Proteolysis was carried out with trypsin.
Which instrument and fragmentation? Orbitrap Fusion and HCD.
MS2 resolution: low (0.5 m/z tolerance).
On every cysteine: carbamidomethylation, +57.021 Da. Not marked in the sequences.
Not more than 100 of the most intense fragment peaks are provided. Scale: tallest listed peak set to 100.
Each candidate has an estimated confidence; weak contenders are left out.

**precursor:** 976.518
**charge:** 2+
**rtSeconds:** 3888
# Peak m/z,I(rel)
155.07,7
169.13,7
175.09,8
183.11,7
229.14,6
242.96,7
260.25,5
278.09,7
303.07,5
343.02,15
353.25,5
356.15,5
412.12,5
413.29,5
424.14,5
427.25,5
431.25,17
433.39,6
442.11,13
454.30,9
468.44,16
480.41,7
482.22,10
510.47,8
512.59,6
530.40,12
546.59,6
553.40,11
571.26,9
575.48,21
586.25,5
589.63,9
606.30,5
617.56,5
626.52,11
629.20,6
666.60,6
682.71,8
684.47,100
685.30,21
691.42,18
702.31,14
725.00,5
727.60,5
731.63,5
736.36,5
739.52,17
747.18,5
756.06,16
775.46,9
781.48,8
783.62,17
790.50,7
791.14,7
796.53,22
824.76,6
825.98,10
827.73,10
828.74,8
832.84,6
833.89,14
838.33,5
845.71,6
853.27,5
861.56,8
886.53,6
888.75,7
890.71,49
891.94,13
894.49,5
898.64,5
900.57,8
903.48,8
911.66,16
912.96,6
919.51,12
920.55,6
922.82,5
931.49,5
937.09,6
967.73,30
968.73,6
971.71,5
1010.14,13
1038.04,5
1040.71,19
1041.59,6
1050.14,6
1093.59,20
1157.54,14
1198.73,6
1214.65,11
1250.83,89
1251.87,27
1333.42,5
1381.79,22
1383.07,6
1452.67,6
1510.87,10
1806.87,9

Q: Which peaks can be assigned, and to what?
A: y6 = 684.47; y11 = 1250.83; y16^2 = 890.71; p-18^2 = 967.73; y11 13C = 1251.87; y12 = 1381.79; y14-18^2 = 796.53; y6 13C = 685.30; y9 = 1040.71; y12^2 = 691.42; y7 = 783.62; y3 = 431.25; y8 = 911.66; y13^2 = 756.06; b4 = 343.02; y15^2 = 833.89; b7 = 702.31; b5 = 442.11; y4 = 530.40; b6-18 = 553.40; y13 = 1510.87; b6 = 571.26; y1 = 175.09; b8-18 = 781.48; b2-18 = 155.07; y3-18 = 413.29; y2 = 303.07; b5-18 = 424.14

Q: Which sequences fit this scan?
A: GDLGVEMPLEQVPGVQKR [99%]

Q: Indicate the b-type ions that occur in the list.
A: b4, b5, b6 and b7.

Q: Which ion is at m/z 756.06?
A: m/z 756.06 represents y13^2, namely the last 13 residues (EMPLEQVPGVQKR), charge 2+.